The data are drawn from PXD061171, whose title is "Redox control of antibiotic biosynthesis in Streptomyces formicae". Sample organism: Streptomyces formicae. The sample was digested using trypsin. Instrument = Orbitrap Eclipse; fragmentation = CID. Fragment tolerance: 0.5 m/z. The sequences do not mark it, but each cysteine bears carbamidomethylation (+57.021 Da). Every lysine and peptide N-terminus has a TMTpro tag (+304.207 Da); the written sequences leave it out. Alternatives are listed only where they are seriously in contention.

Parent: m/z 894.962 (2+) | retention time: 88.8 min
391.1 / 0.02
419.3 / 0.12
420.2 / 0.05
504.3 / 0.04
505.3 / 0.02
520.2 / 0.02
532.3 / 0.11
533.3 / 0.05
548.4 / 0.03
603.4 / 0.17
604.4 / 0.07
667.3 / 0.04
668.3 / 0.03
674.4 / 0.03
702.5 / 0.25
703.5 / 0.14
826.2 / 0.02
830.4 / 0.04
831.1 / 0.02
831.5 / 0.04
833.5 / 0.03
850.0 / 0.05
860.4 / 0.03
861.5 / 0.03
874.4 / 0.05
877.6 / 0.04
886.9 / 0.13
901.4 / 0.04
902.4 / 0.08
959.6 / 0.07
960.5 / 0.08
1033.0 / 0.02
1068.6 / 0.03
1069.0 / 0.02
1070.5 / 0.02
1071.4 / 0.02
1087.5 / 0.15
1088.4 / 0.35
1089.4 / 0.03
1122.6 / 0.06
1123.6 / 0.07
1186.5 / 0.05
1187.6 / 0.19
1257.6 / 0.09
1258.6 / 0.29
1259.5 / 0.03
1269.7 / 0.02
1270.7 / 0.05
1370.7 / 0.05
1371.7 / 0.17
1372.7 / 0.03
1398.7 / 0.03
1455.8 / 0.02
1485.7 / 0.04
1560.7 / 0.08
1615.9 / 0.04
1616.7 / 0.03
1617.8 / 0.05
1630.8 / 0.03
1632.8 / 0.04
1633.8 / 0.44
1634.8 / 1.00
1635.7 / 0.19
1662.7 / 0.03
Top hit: NIAVWAYFQGCR 99%
Monoisotopic mass: 1787.9102 Da; Share of listed intensity explained: 31%; Cleavages seen: 8 of 11; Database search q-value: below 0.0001; From protein: FAD-binding protein (KY5_6674, A0A291QJE3); Position in protein: 186-197; Order not shown by the fragments: Q9-R12
Annotated peaks:
702.5	b4
603.4	b3
1087.5	y8
703.5	b4 iso1
886.9	prec-NH3++
419.3	b1
532.3	b2
1257.6	y10
604.4	b3 iso1
959.6	b6
1122.6	b7
1186.5	y9
1370.7	y11
533.3	b2 iso1
901.4	y7
504.3	a2
830.4	y6
667.3	y5
674.4	a4
1269.7	b8
520.2	y4
1070.5	y8-NH3